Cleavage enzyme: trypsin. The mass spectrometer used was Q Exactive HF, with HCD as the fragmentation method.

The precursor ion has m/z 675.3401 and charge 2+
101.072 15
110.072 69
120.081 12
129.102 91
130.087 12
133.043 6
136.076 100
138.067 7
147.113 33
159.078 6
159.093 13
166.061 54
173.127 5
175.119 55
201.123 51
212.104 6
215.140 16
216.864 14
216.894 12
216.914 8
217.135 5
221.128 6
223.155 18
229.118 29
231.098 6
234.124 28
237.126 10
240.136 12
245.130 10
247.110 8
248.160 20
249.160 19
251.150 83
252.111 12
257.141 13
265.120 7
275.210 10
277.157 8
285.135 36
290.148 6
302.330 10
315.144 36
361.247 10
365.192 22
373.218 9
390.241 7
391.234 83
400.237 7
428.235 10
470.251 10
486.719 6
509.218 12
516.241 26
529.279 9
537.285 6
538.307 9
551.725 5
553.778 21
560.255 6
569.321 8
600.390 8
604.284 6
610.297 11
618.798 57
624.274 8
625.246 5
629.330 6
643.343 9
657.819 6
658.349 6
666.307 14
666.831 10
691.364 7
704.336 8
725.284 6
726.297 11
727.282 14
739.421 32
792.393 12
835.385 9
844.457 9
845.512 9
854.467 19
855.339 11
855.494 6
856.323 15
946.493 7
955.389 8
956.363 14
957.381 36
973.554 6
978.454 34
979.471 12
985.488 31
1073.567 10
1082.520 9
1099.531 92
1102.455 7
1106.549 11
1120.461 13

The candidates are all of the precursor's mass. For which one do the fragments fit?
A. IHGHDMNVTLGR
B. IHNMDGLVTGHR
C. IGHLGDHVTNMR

Option B: IHNMDGLVTGHR. For the b and y ions, the match counts are 5 for A, 9 for B and 2 for C.

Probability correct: 99%
Annotated peaks:
  1099.531 y10
  251.150 b2
  110.072 imm H
  618.798 y11++
  175.119 y1
  739.421 y7
  985.488 y9
  365.192 b3
  223.155 a2
  470.251 y4
  666.831 precursor-NH3++
  569.321 y5